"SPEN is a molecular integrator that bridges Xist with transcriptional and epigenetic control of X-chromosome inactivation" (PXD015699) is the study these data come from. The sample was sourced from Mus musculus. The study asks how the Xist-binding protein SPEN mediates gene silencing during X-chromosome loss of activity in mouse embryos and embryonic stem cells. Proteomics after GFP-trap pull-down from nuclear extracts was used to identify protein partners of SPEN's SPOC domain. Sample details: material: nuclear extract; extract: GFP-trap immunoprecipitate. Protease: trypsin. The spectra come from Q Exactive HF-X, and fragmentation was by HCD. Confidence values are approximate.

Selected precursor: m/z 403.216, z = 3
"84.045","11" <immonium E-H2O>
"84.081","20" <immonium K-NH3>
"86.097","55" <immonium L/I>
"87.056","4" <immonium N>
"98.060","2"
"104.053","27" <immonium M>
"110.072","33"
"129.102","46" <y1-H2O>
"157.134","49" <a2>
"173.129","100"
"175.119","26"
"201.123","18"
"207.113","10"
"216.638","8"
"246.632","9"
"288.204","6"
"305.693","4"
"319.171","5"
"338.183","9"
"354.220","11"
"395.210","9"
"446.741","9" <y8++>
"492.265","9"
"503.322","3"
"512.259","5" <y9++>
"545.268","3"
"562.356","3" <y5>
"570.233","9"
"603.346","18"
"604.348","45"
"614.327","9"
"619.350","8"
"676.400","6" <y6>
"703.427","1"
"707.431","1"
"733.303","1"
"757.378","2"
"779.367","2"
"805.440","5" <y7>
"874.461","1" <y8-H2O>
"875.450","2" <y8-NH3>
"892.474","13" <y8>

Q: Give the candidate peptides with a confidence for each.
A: ALMSENSSLKK
Est. probability: 90%
Also possible: SLHIQHPGYR 5%
Another sequence also explains some of the peaks.

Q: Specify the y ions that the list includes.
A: y5, y6, y7, y8 and y9.

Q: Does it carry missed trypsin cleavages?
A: 1: after K10.